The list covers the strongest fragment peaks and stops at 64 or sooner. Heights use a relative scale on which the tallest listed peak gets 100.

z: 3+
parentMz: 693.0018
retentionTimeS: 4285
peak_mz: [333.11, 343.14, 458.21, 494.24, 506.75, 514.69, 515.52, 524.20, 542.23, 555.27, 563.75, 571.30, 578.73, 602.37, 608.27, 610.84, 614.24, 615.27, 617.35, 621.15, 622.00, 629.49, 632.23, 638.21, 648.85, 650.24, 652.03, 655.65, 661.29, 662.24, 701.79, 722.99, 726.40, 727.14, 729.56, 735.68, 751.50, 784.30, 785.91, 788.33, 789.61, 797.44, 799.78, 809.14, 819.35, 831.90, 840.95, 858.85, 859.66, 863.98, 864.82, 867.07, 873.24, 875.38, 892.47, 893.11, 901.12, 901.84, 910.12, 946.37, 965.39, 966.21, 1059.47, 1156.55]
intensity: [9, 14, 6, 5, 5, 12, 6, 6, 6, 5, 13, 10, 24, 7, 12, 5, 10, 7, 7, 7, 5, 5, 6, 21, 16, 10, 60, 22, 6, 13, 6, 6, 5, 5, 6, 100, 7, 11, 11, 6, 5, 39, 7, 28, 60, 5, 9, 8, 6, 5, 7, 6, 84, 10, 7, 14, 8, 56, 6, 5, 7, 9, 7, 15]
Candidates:
#1 VEDARDARDIVNDFQGKE, 99%
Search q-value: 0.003
Organism: Schizosaccharomyces pombe
Order not fixed by the main ion series: V1-D3, R5-D9, I10-D13
Identified fragments: {"333.11": "y3", "514.69": "b9^2", "571.30": "b5 or b10^2", "578.73": "y15^3", "608.27": "y5", "652.03": "y11-H2O^2", "735.68": "b13^2", "809.14": "b14^2", "819.35": "y7-H2O", "831.90": "y14^2", "873.24": "b15^2", "901.84": "b16^2", "965.39": "b17^2"}

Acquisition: Taxonomy: Schizosaccharomyces pombe OY26. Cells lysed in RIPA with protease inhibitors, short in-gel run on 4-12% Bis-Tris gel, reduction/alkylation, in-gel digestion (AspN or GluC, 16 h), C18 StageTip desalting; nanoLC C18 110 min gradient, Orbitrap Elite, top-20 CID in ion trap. Conditions of this sample: strain: oy26; material: whole cell lysate; extract: in-gel digest with GluC. Protease used: Glu-C. Spectra were acquired by CID fragmentation; the instrument was LTQ Orbitrap Elite. Low-resolution MS/MS; allow 0.5 m/z on fragment masses.